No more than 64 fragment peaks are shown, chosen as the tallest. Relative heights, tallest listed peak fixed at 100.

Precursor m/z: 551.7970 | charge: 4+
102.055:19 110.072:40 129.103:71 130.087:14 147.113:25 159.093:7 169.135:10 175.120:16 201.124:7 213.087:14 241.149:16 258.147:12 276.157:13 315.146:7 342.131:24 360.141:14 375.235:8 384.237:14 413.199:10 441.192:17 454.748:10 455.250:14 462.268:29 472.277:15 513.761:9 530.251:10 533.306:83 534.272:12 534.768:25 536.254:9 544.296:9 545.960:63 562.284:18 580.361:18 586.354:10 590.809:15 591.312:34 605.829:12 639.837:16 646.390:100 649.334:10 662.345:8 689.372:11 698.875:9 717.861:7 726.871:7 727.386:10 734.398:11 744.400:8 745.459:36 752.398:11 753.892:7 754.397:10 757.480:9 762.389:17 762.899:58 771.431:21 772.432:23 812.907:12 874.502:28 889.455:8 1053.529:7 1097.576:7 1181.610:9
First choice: ARGVPVTAEVTPHHFTLTDR
Estimated probability: 99%
Molecular formula: C97H154N30O29
Calculated mass: 2203.1498 Da
Mass error: +4.1 ppm
Explained intensity: 18%
Neutral mass: 2203.159 Da
Stretches of unproven order: A1-V4, V10-T11, F15-D19
Fragment assignments:
y1+ +R 175.120
y6+ 752.398
y7+ +H 889.455
y8++ +H 513.761
y9++ +P 562.284
y11++ +VT 662.345
y12++ +E 726.871
y13++ +A 762.389
y14++ +T 812.907
b4+ 384.237
b5++ +P 241.149
b6+ +V 580.361
y12-H2O++ 717.861
imm(E) 102.055
imm(H) 110.072

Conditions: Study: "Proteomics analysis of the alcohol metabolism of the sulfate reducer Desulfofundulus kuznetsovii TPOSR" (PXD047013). The sample was taken from Desulfofundulus sp. TPOSR. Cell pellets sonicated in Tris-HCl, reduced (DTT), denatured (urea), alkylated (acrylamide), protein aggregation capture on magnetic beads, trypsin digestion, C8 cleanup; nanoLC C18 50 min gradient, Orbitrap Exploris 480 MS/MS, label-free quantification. Peptides were generated by digestion with trypsin. The instrument was Orbitrap Exploris 480, and the fragmentation method was HCD.